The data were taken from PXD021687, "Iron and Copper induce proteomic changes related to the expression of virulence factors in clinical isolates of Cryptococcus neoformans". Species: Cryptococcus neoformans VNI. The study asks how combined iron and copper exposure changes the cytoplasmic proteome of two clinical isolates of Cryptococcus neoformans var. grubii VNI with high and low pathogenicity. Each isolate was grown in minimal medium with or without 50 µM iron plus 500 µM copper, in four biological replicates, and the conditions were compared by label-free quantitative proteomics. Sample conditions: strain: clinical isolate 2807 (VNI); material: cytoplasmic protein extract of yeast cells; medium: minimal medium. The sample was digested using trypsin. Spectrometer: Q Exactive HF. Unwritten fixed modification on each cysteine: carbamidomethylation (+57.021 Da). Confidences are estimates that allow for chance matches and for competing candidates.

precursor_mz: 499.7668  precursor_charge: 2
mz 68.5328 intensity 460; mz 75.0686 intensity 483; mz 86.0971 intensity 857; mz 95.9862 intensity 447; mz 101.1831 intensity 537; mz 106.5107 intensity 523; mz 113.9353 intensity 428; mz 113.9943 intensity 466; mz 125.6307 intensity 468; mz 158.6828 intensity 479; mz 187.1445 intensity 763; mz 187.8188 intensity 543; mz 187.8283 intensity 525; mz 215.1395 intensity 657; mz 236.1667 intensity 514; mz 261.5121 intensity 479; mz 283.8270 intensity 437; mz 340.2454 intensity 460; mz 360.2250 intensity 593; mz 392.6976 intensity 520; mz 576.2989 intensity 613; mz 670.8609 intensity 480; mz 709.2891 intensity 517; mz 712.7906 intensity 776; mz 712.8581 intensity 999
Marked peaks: y4+ = 360.2250, y6+ = 576.2989, y8++ = 392.6976, b2+ = 215.1395, a2+ = 187.1445, imm(L/I) = 86.0971
Rank 1: LTAHTDVGGK
Posterior probability: 90%
Alternatives: none
Mods: none
Monoisotopic mass: 997.5193 Da
Backbone bonds with an ion: 3 of 9
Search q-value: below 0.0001
Taxon: Cryptococcus neoformans
Observed mass: 997.519 Da